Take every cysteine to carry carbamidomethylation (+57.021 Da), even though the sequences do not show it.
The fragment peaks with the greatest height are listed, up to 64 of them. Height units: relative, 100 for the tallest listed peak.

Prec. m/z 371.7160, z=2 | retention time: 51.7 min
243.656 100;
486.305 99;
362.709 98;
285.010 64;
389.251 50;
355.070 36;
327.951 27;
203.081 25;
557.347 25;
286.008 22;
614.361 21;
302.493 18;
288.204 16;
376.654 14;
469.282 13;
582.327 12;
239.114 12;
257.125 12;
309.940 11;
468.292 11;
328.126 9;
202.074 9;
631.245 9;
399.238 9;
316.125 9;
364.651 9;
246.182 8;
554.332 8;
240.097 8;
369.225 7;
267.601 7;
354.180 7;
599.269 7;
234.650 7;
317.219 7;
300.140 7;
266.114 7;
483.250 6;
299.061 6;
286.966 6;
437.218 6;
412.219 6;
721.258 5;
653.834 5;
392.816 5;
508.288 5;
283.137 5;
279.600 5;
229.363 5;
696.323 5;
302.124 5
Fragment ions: 288.20 -> y2 +IR, 389.25 -> y3 +T, 486.31 -> y4 +P, 243.66 -> y4^2, 557.35 -> y5 +A, 614.36 -> y6 +G, 257.13 -> b3 +QGA, 354.18 -> b4 +P, 468.29 -> y4-H2O, 469.28 -> y4-NH3, 234.65 -> y4-H2O^2, 239.11 -> b3-H2O, 240.10 -> b3-NH3, 437.22 -> b5-H2O, 362.71 -> p-H2O^2
Possible peptides:
- QGAPTIR (confident)
Modifications: none
Formula: C31H55N11O10
Calculated monoisotopic mass: 741.4133 Da
Precursor error: +5.5 ppm
Taxon: Homo sapiens
Specificity: one end was not made by the enzyme
Residues the ladder does not order: I6-R7

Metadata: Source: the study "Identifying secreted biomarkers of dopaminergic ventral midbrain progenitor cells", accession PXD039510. Sample: Homo sapiens. The sample: method: label-free LC-MS/MS, Q Exactive HF-X. Digest: trypsin. The fragmentation method was HCD.